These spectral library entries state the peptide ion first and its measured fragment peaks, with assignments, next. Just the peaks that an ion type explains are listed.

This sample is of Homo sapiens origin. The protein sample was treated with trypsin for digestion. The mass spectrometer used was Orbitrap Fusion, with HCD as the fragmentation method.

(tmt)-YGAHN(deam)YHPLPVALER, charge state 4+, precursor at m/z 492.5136
136.075: 81 Y immonium
158.092: 20 y1-NH3
175.119: 100 y1
230.170: 99 tag ion
268.164: 21 internal PVA
287.135: 8 y2-NH3
329.682: 14 b4^2+
342.705: 11 y6^2+
365.236: 7 a1
381.248: 6 internal LPVA
387.192: 53 b5^2+
393.230: 13 b1
407.266: 8 internal PLPV
417.244: 11 y3
450.252: 9 b2
468.724: 18 b6^2+
488.281: 55 y4
521.290: 25 b3
537.254: 28 b7^2+
587.345: 29 y5
630.354: 15 a4
658.349: 6 b4
667.380: 13 y6-NH3
684.402: 83 y6
773.377: 56 b5
894.535: 6 y8
908.442: 11 a6
936.438: 49 b6
Confidence: 99%

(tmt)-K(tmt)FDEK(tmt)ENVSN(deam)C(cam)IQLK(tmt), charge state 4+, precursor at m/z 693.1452
133.043: 6 C(cam) immonium
230.170: 88 tag ion
376.274: 100 y1
425.265: 31 b3^2+
488.963: 13 b6^3+
489.361: 68 y2
526.974: 32 b7^3+
559.997: 13 b8^3+
589.007: 15 b9^3+
600.392: 34 y3-NH3
617.418: 58 y3
627.350: 89 b10^3+
680.692: 26 b11^3+
730.504: 20 y4
732.931: 8 b6^2+
789.956: 23 b7^2+
839.497: 10 b8^2+
849.530: 10 b3
883.007: 16 b9^2+
890.530: 26 y5
940.521: 29 b10^2+
961.016: 8 y12^2+
961.530: 7 b4-NH3
1005.553: 9 y6
1020.531: 20 b11^2+
1092.580: 9 y7
Confidence: 99%

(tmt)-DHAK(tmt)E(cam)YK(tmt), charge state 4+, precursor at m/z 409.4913
136.075: 49 Y immonium
230.169: 31 tag ion
232.627: 4 b2-H2O^2+
241.631: 36 b2^2+
277.148: 6 b3^2+
345.196: 34 b1
366.207: 5 b5^3+
376.274: 100 y1
454.260: 4 a2
482.253: 28 b2
539.337: 65 y2
541.829: 9 y4^2+
548.806: 4 b5^2+
553.290: 3 b3
577.352: 8 y5^2+
Confidence: 90%